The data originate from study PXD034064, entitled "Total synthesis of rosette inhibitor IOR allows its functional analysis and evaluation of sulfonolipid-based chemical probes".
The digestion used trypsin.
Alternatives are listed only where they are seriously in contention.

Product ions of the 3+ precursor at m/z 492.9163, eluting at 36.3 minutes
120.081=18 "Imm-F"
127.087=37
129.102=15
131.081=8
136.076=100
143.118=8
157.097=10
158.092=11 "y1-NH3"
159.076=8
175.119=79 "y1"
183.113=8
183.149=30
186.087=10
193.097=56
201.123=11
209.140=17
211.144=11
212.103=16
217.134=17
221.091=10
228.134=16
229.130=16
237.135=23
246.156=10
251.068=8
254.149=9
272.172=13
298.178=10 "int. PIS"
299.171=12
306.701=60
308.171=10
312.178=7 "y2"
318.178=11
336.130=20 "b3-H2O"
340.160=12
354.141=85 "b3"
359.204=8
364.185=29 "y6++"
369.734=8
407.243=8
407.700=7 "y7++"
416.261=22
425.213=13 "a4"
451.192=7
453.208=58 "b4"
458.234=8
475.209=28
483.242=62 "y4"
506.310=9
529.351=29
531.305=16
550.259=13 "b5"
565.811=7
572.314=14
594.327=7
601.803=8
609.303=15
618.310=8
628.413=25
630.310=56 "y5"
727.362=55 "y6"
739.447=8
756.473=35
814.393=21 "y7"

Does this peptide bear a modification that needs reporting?
Modifications to report: none.

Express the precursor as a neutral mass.
Neutral mass: 1475.727 Da; formula: (m/z − 1.00728) × 3.

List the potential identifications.
1) SEHVPISPFGNHR, probability 0.99

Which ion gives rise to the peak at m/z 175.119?
It is y1 at m/z 175.119: the last residue (R), charge 1+.

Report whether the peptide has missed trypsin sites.
No missed cleavages.

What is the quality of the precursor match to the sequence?
The error is +0.1 ppm relative to the theoretical m/z of 492.9163.

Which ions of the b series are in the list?
b3, b4 and b5.